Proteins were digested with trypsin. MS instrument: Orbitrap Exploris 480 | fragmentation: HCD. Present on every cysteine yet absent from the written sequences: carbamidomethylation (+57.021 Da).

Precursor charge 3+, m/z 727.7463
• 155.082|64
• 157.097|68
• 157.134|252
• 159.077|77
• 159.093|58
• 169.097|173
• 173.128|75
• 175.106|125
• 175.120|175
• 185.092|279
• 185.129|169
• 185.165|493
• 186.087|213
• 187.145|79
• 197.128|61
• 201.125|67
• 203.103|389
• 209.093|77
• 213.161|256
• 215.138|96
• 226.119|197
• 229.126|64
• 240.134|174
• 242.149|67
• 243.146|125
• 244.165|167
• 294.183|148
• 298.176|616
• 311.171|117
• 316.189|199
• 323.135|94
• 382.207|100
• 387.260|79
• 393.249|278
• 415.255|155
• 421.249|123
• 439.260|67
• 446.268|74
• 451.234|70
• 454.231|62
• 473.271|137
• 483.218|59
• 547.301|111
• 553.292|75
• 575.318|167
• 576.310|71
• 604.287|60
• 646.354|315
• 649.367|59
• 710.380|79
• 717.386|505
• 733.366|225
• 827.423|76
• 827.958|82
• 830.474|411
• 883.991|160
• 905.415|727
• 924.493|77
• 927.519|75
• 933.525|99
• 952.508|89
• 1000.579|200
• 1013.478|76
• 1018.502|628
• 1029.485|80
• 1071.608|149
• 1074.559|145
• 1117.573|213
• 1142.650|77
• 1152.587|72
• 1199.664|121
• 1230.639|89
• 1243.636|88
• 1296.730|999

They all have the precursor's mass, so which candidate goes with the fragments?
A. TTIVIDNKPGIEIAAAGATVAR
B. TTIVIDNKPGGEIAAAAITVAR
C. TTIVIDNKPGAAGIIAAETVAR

Answer: C
The matched b and y ions number 10 for A, 10 for B and 16 for C.

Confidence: 99%
Peaks accounted for: 175.120: y1; 446.268: y4; 575.318: y5; 646.354: y6; 717.386: y7; 830.474: y8; 1000.579: y10; 1071.608: y11; 1142.650: y12; 1199.664: y13; 1296.730: y14; 883.991: y18++; 933.525: y19++; 203.103: b2; 316.189: b3; 415.255: b4; 229.126: y2-NH3; 185.092: b2-H2O; 298.176: b3-H2O; 547.301: b11-NH3++; 175.106: a2; 387.260: a4; 155.082: int PG; 157.134: int IA-CO; 173.128: int TV-CO; 185.129: int IA; 185.165: int IV-CO; 187.145: int TI-CO; 197.128: int TI-H2O; 201.125: int TV; 213.161: int IV; 215.138: int TI; 226.119: int PGA; 242.149: int AGI; 243.146: int NK